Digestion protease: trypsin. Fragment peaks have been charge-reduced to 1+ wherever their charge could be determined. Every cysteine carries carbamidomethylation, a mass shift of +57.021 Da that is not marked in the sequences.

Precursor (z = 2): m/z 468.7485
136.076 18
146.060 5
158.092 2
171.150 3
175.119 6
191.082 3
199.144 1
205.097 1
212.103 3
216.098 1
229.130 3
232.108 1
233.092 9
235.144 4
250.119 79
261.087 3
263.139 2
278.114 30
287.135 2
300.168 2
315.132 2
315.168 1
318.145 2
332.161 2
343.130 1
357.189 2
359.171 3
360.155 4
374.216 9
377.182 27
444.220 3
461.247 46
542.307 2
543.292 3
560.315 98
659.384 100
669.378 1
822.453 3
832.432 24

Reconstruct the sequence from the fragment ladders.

A precursor at m/z 468.7485 with charge 2+ means a neutral mass of 935.482 Da.

y fragments, read from the C-terminus, starting with one water and one proton (19.018):
y1 175.119: +156.101 = R
y ion 374.216: +199.097 = tentatively A + Q, order unknown
y ion 461.247: +87.031 = S
y ion 560.315: +99.068 = V
y ion 659.384: +99.069 = V
y ion 822.453: +163.069 = Y
Final y -> MH+: 114.04 = N

The b ions, taken from the N-terminus, build up from a proton (1.007):
b2 278.114: +277.107 = tentatively N + Y, order unknown
b3 377.182: +99.068 = V

Together the steps give NYVVS[199.097 Da]R, with each open stretch written as its mass.

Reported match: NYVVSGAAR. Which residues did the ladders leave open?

- GAA: calculated 199.096, observed 199.097
Whole peptide: calculated 935.482 Da, measured 935.482.

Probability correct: 99%
Peak identities: 136.08: Y immonium, 158.09: y1-NH3+, 171.15: int VV-CO, 175.12: y1+, 199.14: int VV, 216.10: int SGA, 229.13: y2-NH3+, 235.14: int YV-CO, 250.12: a2+, 261.09: b2-NH3+, 263.14: int YV, 278.11: b2+, 287.14: int SGAA, 300.17: y3-NH3+, 315.17: int VSGA, 357.19: y4-NH3+, 359.17: b3-H2O+, 360.16: b3-NH3+, 374.22: y4+, 377.18: b3+, 444.22: y5-NH3+, 461.25: y5+, 542.31: y6-H2O+, 543.29: y6-NH3+, 560.32: y6+, 659.38: y7+, 822.45: y8+